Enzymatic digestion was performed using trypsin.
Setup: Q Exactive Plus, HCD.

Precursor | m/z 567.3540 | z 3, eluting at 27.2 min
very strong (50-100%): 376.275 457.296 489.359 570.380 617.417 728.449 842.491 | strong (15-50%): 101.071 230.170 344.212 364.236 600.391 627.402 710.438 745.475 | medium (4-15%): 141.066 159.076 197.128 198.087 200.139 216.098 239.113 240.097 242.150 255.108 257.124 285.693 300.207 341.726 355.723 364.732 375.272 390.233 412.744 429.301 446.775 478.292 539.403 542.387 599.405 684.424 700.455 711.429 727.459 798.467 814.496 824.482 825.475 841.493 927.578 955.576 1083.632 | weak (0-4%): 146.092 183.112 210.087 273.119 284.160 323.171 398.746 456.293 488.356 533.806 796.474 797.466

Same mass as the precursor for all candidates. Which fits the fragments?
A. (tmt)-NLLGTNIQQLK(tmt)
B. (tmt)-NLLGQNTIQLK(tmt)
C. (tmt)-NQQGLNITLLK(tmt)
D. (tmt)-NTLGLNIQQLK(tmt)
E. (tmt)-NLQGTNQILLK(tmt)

The answer is (tmt)-NLLGTNIQQLK(tmt), option A. Matched fragment ions of the b and y series: 12 for A, 8 for B, 3 for C, 9 for D and 4 for E.

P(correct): 0.99
Peaks accounted for:
y1: 376.275
y2: 489.359
y3: 617.417
y4: 745.475
b1: 344.212
b2: 457.296
b3: 570.380
b4: 627.402
b5: 728.449
b6: 842.491
b7: 955.576
b8: 1083.632
y3-H2O: 599.405
y3-NH3: 600.391
y4-NH3(2+): 364.732
y6-NH3(2+): 478.292
b5-H2O: 710.438
b5-NH3: 711.429
b6-H2O: 824.482
a2: 429.301
a3: 542.387
a5: 700.455
a6: 814.496
a7: 927.578
int(GT-H2O): 141.066
int(GT): 159.076
int(TN-H2O): 198.087
int(TN): 216.098
int(IQ): 242.150
int(GTN-H2O): 255.108
int(QQ): 257.124
int(GTN): 273.119
imm. Q: 101.071
cleaved tag: 230.170